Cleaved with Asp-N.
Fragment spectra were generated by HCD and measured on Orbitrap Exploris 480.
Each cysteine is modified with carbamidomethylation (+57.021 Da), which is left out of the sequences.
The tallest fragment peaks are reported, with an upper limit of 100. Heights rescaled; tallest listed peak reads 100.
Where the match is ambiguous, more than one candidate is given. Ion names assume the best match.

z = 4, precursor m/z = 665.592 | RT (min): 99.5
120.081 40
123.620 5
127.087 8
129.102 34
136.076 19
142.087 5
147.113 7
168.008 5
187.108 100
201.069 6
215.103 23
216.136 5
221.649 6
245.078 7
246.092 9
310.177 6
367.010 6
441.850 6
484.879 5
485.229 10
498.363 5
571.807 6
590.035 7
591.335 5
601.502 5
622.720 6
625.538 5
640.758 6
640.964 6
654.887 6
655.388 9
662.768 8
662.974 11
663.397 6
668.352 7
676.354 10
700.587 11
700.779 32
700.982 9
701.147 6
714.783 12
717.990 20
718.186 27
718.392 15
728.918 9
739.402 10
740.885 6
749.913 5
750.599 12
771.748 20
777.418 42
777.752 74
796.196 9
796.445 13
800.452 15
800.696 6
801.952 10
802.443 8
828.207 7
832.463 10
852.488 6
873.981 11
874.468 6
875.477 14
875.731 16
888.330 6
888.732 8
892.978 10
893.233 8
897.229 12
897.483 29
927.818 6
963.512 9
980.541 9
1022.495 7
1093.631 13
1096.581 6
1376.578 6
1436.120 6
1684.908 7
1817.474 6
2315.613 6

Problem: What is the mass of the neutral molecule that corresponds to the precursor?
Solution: 2658.339 Da, from (m/z − 1.00728) × 4.

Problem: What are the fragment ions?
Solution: 147.113 is y1 +K, 310.177 is y2 +Y, 739.402 is y6, 852.488 is y7 +I, 980.541 is y8 +Q, 1093.631 is y9 +I, 654.887 is y11++ +SK, 801.952 is y13++ +FF, 873.981 is y15++ +GS, 777.418 is y20+++, 215.103 is b2 +DV, 129.102 is y1-H2O, 963.512 is y8-NH3, 187.108 is a2, 485.229 is internal PRAC, 120.081 is F immonium, 136.076 is Y immonium, 655.388 is y11++ iso1, 777.752 is y20+++ iso1

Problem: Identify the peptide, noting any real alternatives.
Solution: DVDPRACVGSFFSKIQIAEKTYK (99%)

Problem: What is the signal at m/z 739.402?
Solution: Ion: y6. m/z: 739.402. Corresponds to the last 6 residues (AEKTYK), charge 1+.

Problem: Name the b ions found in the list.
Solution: b2.